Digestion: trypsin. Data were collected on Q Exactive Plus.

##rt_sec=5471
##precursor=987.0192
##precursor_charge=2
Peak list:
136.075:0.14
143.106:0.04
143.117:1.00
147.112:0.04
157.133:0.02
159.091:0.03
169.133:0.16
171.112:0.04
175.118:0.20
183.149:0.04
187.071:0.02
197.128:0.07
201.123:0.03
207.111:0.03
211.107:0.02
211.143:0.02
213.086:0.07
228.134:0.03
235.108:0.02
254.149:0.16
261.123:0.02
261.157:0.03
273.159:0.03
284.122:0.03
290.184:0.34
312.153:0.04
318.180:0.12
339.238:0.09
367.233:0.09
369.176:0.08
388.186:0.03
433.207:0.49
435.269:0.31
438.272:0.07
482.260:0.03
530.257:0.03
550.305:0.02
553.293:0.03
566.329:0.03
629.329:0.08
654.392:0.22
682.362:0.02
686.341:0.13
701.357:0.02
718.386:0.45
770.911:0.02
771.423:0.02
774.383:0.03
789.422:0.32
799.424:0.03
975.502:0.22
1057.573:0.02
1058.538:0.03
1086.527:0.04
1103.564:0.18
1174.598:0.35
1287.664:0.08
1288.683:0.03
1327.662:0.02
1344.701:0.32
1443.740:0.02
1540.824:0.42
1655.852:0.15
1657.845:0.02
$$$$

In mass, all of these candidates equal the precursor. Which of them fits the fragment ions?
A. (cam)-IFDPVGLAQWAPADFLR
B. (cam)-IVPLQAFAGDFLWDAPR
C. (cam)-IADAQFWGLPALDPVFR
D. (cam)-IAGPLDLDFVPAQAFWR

Option A. b and y ions matched to peaks: 16 for A, 3 for B, 2 for C and 3 for D.

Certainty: good, 90%
Ions assigned:
* 175.118 = y1
* 435.269 = y3
* 718.386 = y6
* 789.422 = y7
* 975.502 = y8
* 1103.564 = y9
* 1174.598 = y10
* 1344.701 = y12
* 1540.824 = y14
* 770.911 = y14^2+
* 1655.852 = y15
* 171.112 = b1
* 318.180 = b2
* 433.207 = b3
* 530.257 = b4
* 629.329 = b5
* 701.357 = y6-NH3
* 1086.527 = y9-NH3
* 143.117 = a1
* 290.184 = a2
* 169.133 = int. PV-CO
* 187.071 = int. AD
* 197.128 = int. PV
* 213.086 = int. DP
* 254.149 = int. PVG
* 261.157 = int. FL
* 284.122 = int. PAD
* 312.153 = int. DPV
* 367.233 = int. PVGL
* 369.176 = int. DPVG
* 438.272 = int. PVGLA
* 566.329 = int. PVGLAQ
* 159.091 = imm(W)